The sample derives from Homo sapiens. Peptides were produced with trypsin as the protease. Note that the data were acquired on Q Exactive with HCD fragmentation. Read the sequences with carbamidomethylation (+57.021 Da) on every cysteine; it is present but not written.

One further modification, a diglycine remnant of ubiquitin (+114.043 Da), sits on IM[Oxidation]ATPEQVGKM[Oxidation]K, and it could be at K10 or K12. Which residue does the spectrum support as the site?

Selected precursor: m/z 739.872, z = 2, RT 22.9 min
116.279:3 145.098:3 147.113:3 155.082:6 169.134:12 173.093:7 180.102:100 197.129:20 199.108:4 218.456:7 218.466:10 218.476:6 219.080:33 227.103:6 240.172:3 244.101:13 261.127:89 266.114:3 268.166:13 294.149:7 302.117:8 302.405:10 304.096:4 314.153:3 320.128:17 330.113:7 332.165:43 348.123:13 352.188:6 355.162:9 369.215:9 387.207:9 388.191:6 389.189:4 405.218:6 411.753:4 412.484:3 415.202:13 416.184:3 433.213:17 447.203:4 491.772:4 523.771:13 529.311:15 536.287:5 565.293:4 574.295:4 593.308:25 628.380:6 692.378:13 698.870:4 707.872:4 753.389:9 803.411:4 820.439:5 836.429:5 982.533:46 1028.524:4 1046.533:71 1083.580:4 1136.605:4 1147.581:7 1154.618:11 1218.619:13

The modification lies on K10, hence IM[Oxidation]ATPEQVGK[GG]M[Oxidation]K. Modification at K10 explains y1 at 147.113 and y2 at 294.149; modification at K12 does not.

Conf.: 0.99
Marked peaks: int(AT-28) (145.098), y1 (147.113), int(AT-18) (155.082), int(AT) (173.093), b2-64 (197.129), int(TP) (199.108), int(M[Oxidation]A) (219.080), int(PE) (227.103), b2 (261.127), b3-64 (268.166), y2 (294.149), int(M[Oxidation]AT-18) (302.117), b3-18 (314.153), int(M[Oxidation]AT) (320.128), b3 (332.165), int(PEQ) (355.162), b4-64 (369.215), a4 (405.218), b4-18 (415.202), b4 (433.213), int(GK[GG]M[Oxidation]) (447.203), y8-64^2+ (491.772), y8^2+ (523.771), y4-64 (529.311), y3 (536.287), y9-18^2+ (565.293), y9^2+ (574.295), y4 (593.308), y5-64 (628.380), y5 (692.378), p-64^2+ (707.872), int(PEQVGK[GG]) (753.389), y6-17 (803.411), y6 (820.439), y8-64 (982.533), y8-18 (1028.524), y8 (1046.533), y9-64 (1083.580), y9 (1147.581), y10-64 (1154.618), y10 (1218.619)